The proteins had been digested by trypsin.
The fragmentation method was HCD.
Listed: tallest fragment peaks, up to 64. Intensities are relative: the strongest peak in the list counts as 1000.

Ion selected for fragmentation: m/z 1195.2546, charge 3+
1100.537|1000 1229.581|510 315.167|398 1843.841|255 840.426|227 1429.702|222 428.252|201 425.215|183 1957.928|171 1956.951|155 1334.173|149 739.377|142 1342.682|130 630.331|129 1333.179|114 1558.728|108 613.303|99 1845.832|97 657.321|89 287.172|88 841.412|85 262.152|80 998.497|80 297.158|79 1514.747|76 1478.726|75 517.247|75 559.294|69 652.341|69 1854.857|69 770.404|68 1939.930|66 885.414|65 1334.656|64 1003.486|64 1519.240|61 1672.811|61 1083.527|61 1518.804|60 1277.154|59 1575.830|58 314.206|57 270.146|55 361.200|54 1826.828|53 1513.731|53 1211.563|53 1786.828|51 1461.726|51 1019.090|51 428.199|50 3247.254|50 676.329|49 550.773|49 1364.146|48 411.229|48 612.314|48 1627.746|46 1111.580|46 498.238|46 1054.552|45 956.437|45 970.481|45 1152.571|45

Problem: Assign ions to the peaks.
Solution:
262.15: y2+ +SR
425.22: y3+ +Y
652.34: y5+ +NI
739.38: y6+ +S
840.43: y7+ +T
1003.49: y8+ +Y
1100.54: y9+ +P
550.77: y9++
1229.58: y10+ +E
1342.68: y11+ +I
1429.70: y12+ +S
1558.73: y13+ +E
1786.83: y15+ +NN
1843.84: y16+ +G
1956.95: y17+ +L
315.17: b3+ +NSL
428.25: b4+ +L
559.29: b5+ +M
630.33: b6+ +A
1514.75: b15+
1083.53: y9-NH3+
1211.56: y10-H2O+
885.41: y15-NH3++
1826.83: y16-NH3+
1939.93: y17-NH3+
297.16: b3-H2O+
411.23: b4-NH3+
612.31: b6-H2O+
613.30: b6-NH3+
287.17: a3+
270.15: internal-PTA
314.21: internal-SLL
498.24: internal-PMPTA
676.33: internal-PYTSNI

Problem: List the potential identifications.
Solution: NSLLMAPMPTASTAQILGNNESIEPYTSNIYSR (prob. 0.99)

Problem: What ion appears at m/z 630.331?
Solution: The ion b6+ gives the peak at m/z 630.331; it corresponds to the first 6 residues (NSLLMA), charge 1+.

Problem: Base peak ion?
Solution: The peak at m/z 1100.537 is y9+: the last 9 residues (PYTSNIYSR), charge 1+.

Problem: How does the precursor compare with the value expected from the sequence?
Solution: The error is +2.4 ppm, given a calculated m/z of 1195.2518.

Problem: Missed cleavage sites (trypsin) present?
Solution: Zero missed sites.